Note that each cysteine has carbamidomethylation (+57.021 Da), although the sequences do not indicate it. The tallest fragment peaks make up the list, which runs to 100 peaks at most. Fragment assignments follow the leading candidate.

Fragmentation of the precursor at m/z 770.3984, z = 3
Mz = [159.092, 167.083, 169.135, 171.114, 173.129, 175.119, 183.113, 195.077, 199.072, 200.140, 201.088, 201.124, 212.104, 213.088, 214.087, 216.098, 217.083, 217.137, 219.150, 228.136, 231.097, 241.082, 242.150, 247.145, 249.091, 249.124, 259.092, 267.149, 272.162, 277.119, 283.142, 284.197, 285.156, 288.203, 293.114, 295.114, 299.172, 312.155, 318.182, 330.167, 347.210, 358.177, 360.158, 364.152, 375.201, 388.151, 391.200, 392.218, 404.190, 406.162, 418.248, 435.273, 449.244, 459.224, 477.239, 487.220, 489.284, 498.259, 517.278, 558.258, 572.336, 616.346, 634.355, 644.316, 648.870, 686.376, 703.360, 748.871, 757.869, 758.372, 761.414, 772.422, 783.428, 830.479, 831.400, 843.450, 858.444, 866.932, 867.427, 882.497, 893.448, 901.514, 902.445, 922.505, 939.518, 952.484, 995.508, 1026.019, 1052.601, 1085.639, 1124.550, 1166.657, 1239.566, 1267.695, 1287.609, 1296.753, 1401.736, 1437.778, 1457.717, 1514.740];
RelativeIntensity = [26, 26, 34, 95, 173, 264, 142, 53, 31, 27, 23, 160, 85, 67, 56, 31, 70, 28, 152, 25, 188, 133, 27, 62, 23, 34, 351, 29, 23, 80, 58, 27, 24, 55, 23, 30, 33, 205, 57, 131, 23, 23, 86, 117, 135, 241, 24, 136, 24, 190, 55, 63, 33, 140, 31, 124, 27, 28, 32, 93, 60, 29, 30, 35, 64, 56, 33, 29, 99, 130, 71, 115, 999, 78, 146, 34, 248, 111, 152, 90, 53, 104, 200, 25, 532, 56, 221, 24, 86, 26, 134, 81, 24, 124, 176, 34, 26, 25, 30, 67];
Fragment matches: GL internal (171.114), a2 (173.129), y1 (175.119), b2-H2O (183.113), SE-H2O internal (199.072), NI-CO internal (200.140), b2 (201.124), PN internal (212.104), TN internal (216.098), SE internal (217.083), NI internal (228.136), M(ox)T internal (249.091), EF-CO internal (249.124), TGL internal (272.162), EF internal (277.119), NIG internal (285.156), y2 (288.203), FM(ox) internal (295.114), b3-H2O (312.155), b3 (330.167), SEF internal (364.152), y6 2+ (392.218), y3-NH3 (418.248), y3 (435.273), a4 (449.244), b4-H2O (459.224), b4 (477.239), y4 (572.336), y11 2+ (634.355), y5 (686.376), y14-NH3 2+ (761.414), y6 (783.428), y15 2+ (843.450), y7 (882.497), y8 (939.518), y9 (1052.601), y10 (1166.657), b11-H2O (1239.566), y11 (1267.695)
Candidate peptides:
#1 LSEFFM(ox)TGLTNIGVPNHFIR [99%]
Mods: oxidation on M6 | Monoisotopic mass: 2308.1674 Da | Precursor mass error: +2.6 ppm | Backbone bonds with an ion: 15 of 19 | Protein match: Phosphoribosylaminoimidazole-succinocarboxamide synthase (purC, A1B601) | Residues: 54-73 | Organism: Paracoccus denitrificans | Order taken from the database: L1-S2, M6-L9

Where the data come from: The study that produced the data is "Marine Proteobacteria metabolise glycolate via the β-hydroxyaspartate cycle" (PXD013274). The sample under study is from Paracoccus denitrificans PD1222. The study asks how marine Proteobacteria assimilate glyoxylate derived from glycolate, and proposes the β-hydroxyaspartate cycle. The proteome of Paracoccus denitrificans grown on glycolate was compared with growth on succinate, with four replicate cultures per carbon source. Sample details: strain: PD1222; material: cells; time: mid-exponential phase; extract: SDS lysate, tryptic peptides (SP3). Proteins were digested with trypsin. Acquisition was done on Q Exactive.